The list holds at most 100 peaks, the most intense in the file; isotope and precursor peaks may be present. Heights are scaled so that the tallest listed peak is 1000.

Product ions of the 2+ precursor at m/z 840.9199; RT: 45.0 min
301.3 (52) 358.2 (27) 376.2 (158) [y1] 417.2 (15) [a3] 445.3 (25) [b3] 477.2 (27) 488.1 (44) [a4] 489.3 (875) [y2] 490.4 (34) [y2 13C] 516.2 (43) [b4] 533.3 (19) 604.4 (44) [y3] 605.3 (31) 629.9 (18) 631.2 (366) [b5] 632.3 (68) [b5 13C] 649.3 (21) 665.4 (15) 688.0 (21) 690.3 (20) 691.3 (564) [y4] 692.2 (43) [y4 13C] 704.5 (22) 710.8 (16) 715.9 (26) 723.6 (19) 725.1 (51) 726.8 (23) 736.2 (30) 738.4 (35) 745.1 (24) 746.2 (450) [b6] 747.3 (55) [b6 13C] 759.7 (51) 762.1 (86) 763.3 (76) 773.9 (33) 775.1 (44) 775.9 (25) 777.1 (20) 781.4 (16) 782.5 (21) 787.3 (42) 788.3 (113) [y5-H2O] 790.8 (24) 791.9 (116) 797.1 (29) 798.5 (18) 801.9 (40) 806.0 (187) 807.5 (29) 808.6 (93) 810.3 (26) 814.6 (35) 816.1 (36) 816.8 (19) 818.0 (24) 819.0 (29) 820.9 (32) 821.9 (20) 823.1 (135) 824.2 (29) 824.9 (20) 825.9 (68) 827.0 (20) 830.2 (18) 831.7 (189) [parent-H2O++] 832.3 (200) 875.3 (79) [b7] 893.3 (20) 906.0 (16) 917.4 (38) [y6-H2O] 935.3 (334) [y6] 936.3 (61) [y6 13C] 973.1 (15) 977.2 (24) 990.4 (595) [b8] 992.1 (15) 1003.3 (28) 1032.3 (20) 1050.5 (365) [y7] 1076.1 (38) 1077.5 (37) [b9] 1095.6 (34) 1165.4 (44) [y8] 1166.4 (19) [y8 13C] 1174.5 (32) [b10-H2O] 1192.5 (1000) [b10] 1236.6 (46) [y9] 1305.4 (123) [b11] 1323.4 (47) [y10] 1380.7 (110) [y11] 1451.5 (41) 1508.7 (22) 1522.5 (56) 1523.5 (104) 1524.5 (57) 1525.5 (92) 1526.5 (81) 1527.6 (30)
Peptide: (+229.16)-AGSADDEDSDIK(+229.16)
ID confidence: very strong, 99%
Modifications: a TMT 6/10/11-plex tag on the N-terminus and a TMT 6/10/11-plex tag on K12; Mass error: -0.2 ppm; Matched intensity: 68%; Observed mass: 1679.825 Da; Stretches of unproven order: none

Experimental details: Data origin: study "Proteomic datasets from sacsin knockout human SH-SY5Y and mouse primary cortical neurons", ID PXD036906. The sample comes from Mus musculus. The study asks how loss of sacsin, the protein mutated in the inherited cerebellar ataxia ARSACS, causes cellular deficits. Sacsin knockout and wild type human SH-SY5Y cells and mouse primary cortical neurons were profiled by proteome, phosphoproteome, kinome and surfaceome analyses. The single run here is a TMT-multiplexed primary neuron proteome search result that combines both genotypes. For digestion, trypsin was used. Fragment ions were generated by CID. Fragment tolerance: 0.5 m/z.